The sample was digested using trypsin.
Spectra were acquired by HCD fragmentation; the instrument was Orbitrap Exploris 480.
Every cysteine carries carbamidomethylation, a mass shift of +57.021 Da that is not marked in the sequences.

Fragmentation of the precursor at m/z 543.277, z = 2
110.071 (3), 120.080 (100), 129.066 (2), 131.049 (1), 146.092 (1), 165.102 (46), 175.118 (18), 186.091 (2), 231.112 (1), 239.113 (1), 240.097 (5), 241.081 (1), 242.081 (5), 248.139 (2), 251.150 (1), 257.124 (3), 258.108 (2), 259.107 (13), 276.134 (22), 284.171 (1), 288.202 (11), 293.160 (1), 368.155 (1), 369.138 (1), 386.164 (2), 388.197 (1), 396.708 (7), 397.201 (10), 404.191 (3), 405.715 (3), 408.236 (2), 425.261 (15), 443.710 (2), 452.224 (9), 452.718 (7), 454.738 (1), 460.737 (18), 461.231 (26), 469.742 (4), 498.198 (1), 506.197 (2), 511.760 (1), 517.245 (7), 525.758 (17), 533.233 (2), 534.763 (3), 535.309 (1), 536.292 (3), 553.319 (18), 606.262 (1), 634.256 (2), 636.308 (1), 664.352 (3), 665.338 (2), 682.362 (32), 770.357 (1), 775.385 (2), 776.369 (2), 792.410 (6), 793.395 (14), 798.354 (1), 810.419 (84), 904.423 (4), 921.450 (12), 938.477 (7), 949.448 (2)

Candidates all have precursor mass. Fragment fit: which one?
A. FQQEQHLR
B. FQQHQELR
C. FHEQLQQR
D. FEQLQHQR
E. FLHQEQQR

Answer: A
How many b and y ions match? 13 for A, 10 for B, 3 for C, 3 for D and 3 for E.

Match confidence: confident
Ion assignments: 110.071 (imm. H); 120.080 (imm. F); 175.118 (y1); 240.097 (int QE-H2O); 248.139 (a2); 251.150 (int HL); 257.124 (int QQ); 258.108 (int QE); 259.107 (b2-NH3); 276.134 (b2); 288.202 (y2); 368.155 (int QQE-H2O); 386.164 (int QQE); 396.708 (y6-H2O²⁺); 397.201 (y6-NH3²⁺); 404.191 (b3); 405.715 (y6²⁺); 408.236 (y3-NH3); 425.261 (y3); 460.737 (y7-H2O²⁺); 461.231 (y7-NH3²⁺); 469.742 (y7²⁺); 533.233 (b4); 534.763 (p-NH3²⁺); 535.309 (y4-H2O); 536.292 (y4-NH3); 553.319 (y4); 664.352 (y5-H2O); 665.338 (y5-NH3); 682.362 (y5); 770.357 (a6); 792.410 (y6-H2O); 793.395 (y6-NH3); 798.354 (b6); 810.419 (y6); 921.450 (y7-NH3); 938.477 (y7)